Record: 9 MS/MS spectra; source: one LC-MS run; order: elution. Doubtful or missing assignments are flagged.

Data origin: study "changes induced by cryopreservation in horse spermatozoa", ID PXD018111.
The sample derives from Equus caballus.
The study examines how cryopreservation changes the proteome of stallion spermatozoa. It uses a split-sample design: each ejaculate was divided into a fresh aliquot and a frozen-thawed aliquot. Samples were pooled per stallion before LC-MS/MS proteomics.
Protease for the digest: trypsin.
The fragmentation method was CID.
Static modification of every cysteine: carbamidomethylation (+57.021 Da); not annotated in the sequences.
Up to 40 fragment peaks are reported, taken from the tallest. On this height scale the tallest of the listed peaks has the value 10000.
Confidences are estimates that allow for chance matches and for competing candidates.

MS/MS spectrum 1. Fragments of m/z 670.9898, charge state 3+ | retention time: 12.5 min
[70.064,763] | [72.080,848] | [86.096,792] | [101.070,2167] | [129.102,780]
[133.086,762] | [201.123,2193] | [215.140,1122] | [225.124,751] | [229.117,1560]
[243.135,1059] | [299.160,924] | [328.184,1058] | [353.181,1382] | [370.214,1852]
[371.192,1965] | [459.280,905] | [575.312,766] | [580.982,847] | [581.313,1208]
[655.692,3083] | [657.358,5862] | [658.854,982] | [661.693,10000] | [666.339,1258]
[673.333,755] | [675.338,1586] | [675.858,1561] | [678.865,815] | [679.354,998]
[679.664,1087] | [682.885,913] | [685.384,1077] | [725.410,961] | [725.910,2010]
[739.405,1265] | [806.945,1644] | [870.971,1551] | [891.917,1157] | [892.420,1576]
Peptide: DIVSTDAEFDESSKKDPK, toss-up
Interpreted peaks: imm. P at 70.064 | imm. V at 72.080 | imm. L/I at 86.096 | y1-H2O at 129.102 | a2 at 201.123 | b2 at 229.117 | b3 at 328.184 | y6-NH3 at 685.384 | y16++ at 891.917 | y16++ iso1 at 892.420

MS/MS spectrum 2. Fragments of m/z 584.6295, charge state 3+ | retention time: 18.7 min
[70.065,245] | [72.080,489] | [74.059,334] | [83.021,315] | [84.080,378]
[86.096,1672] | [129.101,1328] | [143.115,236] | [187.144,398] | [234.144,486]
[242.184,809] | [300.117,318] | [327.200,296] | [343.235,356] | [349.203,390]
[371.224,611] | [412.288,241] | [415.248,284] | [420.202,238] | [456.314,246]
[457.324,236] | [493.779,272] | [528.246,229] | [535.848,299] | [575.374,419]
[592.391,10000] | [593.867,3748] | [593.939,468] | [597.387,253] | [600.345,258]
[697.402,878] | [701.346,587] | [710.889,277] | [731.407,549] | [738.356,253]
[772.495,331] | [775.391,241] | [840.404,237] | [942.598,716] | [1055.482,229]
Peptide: FEHPQVTTDPPGLWK, very likely
Elemental formula: C82H118N20O23 | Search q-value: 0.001
Interpreted peaks: imm. P at 70.065 | imm. V at 72.080 | y1++ at 74.059 | imm. K-NH3 at 84.080 | imm. L/I at 86.096 | y1-H2O at 129.101 | y6++ at 349.203 | b7++ at 420.202 | b9++ at 528.246 | y5 at 600.345 | y6 at 697.402 | b13-H2O++ at 701.346 | b6 at 738.356 | b9 at 1055.482

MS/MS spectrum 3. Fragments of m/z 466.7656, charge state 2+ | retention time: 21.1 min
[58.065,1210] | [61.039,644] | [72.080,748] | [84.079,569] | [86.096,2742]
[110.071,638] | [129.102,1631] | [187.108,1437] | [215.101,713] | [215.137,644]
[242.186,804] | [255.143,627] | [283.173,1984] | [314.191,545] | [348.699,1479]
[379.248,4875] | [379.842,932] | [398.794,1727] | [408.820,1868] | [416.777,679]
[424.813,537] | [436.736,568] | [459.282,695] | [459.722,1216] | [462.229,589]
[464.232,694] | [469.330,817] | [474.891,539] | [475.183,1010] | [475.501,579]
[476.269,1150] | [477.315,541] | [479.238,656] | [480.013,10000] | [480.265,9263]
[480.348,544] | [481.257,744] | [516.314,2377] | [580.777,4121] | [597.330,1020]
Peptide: LTAMDLLR, very likely
Elemental formula: C40H73N11O12S | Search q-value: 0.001 | Taxon: Equus caballus
Interpreted peaks: imm. L/I at 86.096 | b2 at 215.137 | y4 at 516.314

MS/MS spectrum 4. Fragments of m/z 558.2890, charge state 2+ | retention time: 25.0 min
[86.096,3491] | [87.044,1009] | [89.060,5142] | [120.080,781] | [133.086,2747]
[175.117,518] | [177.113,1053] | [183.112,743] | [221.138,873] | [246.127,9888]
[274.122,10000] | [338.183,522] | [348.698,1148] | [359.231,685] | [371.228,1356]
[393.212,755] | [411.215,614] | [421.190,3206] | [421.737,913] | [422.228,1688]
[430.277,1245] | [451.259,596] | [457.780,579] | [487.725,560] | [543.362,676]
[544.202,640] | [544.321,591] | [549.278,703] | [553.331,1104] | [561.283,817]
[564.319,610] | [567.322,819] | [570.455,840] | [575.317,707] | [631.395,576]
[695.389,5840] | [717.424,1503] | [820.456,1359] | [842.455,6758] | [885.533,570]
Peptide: CIFPFIYR, very likely
Elemental formula: C55H78N12O11S | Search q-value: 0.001 | Taxon: Equus caballus
Interpreted peaks: imm. L/I at 86.096 | imm. F at 120.080 | y1 at 175.117 | a2 at 246.127 | b2 at 274.122 | y2 at 338.183 | b3 at 421.190 | y6++ at 421.737 | y3 at 451.259 | parent-H2O++ at 549.278 | y5 at 695.389 | y6 at 842.455

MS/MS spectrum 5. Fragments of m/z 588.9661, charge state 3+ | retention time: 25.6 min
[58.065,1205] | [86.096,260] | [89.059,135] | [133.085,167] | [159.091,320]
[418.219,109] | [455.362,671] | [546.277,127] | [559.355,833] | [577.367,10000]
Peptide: KYEELLWAWQGWR, toss-up
Interpreted peaks: imm. L/I at 86.096 | imm. W at 159.091 | y3 at 418.219 | y4 at 546.277

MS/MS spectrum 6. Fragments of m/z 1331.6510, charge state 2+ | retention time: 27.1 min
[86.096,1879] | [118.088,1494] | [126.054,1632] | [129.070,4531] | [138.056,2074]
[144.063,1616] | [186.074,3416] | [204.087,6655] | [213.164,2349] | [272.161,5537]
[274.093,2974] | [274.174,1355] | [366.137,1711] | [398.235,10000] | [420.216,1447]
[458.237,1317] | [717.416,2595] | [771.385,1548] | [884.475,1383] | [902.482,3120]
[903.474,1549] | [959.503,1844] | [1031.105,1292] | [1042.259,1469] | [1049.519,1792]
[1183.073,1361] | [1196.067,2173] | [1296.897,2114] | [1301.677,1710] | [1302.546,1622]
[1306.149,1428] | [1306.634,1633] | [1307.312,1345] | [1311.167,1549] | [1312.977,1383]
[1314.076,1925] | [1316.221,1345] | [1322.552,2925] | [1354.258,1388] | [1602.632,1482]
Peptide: SSLTTDALLGPAAWDNPQHTQWPGV, very likely
Elemental formula: C119H176N32O38 | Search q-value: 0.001
Interpreted peaks: imm. L/I at 86.096 | y1 at 118.088 | y3 at 272.161 | y4 at 458.237 | b8-H2O at 771.385 | b9-H2O at 884.475 | b9 at 902.482 | b10 at 959.503 | y9 at 1049.519 | b22++ at 1196.067

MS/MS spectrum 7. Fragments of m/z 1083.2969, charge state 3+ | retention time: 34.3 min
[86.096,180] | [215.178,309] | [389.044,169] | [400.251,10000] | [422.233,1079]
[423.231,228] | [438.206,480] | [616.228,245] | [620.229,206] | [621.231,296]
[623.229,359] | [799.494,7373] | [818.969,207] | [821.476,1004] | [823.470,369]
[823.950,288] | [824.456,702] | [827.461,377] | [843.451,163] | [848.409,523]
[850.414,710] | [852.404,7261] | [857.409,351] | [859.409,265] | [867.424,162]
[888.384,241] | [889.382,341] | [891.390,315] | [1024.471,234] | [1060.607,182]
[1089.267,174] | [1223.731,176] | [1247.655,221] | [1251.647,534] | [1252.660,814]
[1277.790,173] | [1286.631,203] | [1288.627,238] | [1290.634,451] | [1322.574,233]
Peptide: unknown

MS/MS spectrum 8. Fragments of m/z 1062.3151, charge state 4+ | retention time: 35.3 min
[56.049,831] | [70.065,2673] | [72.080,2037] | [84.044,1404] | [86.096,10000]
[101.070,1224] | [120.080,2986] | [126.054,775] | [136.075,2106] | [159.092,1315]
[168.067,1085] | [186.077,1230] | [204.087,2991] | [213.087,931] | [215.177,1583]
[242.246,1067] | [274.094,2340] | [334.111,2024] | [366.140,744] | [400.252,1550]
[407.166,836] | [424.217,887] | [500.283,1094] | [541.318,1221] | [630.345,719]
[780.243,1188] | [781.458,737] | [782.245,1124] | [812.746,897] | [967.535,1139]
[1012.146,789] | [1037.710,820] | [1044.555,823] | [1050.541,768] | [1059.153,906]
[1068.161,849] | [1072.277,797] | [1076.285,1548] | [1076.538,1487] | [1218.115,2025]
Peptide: QLQAVLQWIAASQFNIPTLYFLGDDDGQLEKLPEVSAK, toss-up
Interpreted peaks: imm. P at 70.065 | imm. V at 72.080 | imm. E-H2O at 84.044 | imm. L/I at 86.096 | a1 at 101.070 | imm. F at 120.080 | imm. Y at 136.075 | imm. W at 159.092 | b4-NH3 at 424.217 | y6 at 630.345 | b7 at 781.458 | b8 at 967.535 | y22++ at 1218.115

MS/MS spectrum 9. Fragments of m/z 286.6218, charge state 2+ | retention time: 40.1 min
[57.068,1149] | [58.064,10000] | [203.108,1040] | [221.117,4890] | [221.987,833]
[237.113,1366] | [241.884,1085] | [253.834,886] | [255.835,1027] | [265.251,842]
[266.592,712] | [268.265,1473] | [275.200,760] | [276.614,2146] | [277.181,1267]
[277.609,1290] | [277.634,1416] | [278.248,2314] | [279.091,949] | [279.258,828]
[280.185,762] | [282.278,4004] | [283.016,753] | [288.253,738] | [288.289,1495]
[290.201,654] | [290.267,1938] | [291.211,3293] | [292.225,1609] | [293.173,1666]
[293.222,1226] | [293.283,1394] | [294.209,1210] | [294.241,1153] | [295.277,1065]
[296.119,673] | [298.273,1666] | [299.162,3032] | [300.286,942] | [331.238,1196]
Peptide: no reliable match